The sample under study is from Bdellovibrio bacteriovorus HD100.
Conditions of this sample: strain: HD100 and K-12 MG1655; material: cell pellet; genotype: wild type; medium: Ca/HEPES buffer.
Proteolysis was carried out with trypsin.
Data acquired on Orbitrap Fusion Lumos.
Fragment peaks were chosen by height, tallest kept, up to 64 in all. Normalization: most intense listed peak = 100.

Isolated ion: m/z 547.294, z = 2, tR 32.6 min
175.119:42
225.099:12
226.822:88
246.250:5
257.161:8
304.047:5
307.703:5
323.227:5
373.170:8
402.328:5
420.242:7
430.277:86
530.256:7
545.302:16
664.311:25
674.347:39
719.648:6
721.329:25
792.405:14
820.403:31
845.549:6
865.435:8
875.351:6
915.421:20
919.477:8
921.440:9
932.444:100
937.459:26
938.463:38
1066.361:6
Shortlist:
- (tmtpro)-DEDGVVR	99%
Molecular formula: C39[13C]7H77N11[15N]2O17
Monoisotopic mass: 1092.5736 Da
Share of listed intensity explained: 45%
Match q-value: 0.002
From protein: histidine kinase (Bd1506, Q6MMW7)
Residues the ladder does not order: none
Assignments:
175.119: y1 +R
430.277: y4 +GVV
545.302: y5 +D
674.347: y6 +E
420.242: b1 +(tmtpro)-D
664.311: b3 +ED
721.329: b4 +G
820.403: b5 +V
919.477: b6 +V
257.161: y2-NH3
792.405: a5